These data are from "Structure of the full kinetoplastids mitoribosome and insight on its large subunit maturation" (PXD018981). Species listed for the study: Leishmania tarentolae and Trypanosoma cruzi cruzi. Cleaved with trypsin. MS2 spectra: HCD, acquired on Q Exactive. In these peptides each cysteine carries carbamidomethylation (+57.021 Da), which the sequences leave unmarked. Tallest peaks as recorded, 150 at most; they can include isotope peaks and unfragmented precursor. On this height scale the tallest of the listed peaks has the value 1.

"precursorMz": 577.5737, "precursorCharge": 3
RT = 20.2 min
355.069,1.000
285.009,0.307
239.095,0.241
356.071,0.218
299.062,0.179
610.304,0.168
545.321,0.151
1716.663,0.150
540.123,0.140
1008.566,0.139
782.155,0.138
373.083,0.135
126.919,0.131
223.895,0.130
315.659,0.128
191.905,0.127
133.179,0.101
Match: HHGDMDGDANANSPHR
Confidence: toss-up
Could also be: none
Precursor neutral mass: 1729.699 Da
Labelled peaks:
  610.304 y5